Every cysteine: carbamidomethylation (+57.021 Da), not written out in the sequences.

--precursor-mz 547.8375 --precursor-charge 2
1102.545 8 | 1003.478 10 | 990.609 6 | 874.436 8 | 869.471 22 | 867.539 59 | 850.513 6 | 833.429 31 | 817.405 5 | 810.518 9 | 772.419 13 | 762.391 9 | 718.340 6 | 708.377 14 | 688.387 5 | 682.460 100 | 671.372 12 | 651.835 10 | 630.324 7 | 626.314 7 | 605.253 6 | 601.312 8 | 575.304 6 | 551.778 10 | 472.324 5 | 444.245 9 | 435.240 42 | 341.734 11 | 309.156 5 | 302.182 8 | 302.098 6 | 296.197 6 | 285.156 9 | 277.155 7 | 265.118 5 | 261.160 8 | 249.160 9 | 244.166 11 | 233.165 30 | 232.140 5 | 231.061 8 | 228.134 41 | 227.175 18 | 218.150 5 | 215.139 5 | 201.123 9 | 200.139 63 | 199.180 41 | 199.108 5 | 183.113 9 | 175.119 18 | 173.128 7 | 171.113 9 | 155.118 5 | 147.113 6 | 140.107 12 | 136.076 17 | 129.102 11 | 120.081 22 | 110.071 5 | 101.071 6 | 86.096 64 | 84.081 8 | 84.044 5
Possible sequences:
  NLGQPIK[Propionyl]IR | highly likely
Modified residues: propionylation on K7; Monoisotopic mass: 1093.6608 Da; Intensity explained: 43%; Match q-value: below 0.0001; Protein match: Heat shock 70 kDa protein 4 (HSPA4, P34932); Residues: 680-688; Measured neutral mass: 1093.660 Da
Peak assignments: 84.044 -> imm. Q-NH3 | 86.096 -> imm. L/I | 101.071 -> imm. Q | 171.113 -> internal-LG | 175.119 -> y1 | 200.139 -> a2 | 228.134 -> b2 | 285.156 -> b3 | 341.734 -> y5++ | 472.324 -> y3 | 682.460 -> y5 | 810.518 -> y6 | 850.513 -> y7-NH3 | 867.539 -> y7

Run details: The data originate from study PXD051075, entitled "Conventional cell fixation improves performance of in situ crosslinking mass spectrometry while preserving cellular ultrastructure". The study covers Escherichia coli and Homo sapiens. Enzymatic digestion was performed using trypsin. MS2 spectra: HCD, acquired on Orbitrap Eclipse.